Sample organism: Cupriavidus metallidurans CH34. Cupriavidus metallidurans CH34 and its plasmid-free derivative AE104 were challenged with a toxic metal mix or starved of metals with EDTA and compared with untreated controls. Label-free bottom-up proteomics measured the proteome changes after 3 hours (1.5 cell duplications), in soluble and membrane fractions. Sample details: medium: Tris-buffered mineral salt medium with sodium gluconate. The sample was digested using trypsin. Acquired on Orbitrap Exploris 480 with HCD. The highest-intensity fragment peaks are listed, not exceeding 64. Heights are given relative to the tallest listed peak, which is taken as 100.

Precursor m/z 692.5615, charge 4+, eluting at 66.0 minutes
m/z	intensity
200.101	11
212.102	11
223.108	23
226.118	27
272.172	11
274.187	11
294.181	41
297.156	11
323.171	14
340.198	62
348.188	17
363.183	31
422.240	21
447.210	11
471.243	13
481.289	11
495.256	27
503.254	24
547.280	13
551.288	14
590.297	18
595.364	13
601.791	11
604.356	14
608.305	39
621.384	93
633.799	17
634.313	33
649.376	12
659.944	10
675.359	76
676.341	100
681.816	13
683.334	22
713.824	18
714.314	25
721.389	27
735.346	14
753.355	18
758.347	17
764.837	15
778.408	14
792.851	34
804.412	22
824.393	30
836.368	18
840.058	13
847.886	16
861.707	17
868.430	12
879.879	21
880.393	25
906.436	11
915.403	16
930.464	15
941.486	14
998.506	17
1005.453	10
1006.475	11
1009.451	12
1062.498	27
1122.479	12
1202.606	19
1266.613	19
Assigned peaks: y2 = 294.181, int PGK(cam) = 340.198, y3 = 422.240, y8-64^2 = 471.243, y8^2 = 503.254, y4 = 551.288, y5-18 = 590.297, y5 = 608.305, y11^2 = 633.799, y12-64^2 = 681.816, y12^2 = 713.824, y6 = 721.389, int PGK(cam)YSY = 753.355, b7-17 = 758.347, y14^2 = 792.851, y15^2 = 836.368, y16-64^2 = 847.886, y7 = 868.430, y16^2 = 879.879, y17^2 = 915.403, y8-64 = 941.486, y9-64 = 998.506, y9 = 1062.498, y11 = 1266.613
Peptide: ANPGK(cam)YSYASSGTC(cam)GFGHM(ox)LGEQFK - 0.35; alternatively (cam)-ANPGKYSYASSGTC(cam)GFGHM(ox)LGEQFK - 0.35
Precursor neutral mass: 2766.217 Da